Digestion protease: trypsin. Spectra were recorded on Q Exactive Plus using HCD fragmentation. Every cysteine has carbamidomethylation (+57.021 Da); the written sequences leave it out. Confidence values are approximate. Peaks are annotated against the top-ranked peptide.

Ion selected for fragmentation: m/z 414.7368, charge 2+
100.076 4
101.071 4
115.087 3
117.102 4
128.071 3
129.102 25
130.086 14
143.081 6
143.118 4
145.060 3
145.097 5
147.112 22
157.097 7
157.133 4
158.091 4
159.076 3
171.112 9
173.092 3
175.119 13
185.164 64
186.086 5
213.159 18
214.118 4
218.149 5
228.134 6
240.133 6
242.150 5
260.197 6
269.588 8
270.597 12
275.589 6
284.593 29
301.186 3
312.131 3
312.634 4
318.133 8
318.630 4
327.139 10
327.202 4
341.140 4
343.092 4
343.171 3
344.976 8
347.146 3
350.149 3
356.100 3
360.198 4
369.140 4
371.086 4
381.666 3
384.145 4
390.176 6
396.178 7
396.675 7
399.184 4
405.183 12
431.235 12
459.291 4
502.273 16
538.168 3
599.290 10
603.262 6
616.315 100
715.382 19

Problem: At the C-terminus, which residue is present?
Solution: R = arginine.

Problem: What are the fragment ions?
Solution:
115.087 → int. AA-CO
143.081 → int. AA
158.091 → y(1)-NH3
175.119 → y(1)
185.164 → a(2)
186.086 → int. NA
213.159 → b(2)
214.118 → int. VN
327.202 → b(3)
343.171 → y(3)-NH3
360.198 → y(3)
431.235 → y(4)
502.273 → y(5)
599.290 → y(6)-NH3
616.315 → y(6)
715.382 → y(7)

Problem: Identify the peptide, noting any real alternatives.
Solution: {"IVNAANAR": "99%"}

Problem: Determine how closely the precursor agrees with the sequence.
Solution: Calculation gives m/z 414.7380, hence an error of -2.8 ppm.

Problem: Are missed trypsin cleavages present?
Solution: Missed sites: 0.